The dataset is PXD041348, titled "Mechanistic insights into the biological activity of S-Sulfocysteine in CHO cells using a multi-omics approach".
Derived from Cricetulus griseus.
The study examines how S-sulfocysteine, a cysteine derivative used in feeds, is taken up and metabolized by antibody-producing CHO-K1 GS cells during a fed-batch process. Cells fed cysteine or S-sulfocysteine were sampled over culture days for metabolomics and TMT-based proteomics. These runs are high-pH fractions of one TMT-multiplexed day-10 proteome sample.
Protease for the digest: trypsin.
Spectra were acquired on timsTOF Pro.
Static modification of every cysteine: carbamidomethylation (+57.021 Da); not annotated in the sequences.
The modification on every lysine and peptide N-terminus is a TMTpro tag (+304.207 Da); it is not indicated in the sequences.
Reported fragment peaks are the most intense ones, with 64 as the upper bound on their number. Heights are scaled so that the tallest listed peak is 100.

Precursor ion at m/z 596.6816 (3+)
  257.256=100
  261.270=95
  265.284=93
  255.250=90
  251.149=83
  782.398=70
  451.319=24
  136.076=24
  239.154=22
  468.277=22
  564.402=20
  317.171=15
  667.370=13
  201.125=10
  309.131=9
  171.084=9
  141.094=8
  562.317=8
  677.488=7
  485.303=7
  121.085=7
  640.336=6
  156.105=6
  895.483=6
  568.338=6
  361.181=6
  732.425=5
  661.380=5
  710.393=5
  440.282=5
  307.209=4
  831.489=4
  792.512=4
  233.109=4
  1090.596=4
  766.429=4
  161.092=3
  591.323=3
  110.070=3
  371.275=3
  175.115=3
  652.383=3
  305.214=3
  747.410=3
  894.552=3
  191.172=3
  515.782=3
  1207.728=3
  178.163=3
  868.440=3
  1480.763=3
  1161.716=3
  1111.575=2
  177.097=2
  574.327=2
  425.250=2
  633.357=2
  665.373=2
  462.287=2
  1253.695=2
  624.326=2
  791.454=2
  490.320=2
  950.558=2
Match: YQADITDLLK (prob. 99%)
Elemental formula: C69[13C]14H136N14[15N]4O24
Calculated monoisotopic mass: 1787.0326 Da
Error: -5.4 ppm
Share of listed intensity explained: 23%
Order not shown by the fragments: Q2-A3
Labelled peaks:
ion	m/z
y1	451.319
y2	564.402
y3	677.488
y4	792.512
b1	468.277
b3	667.370
b4	782.398
b5	895.483
a1	440.282
a2	568.338
imm(Y)	136.076
tag ion	305.214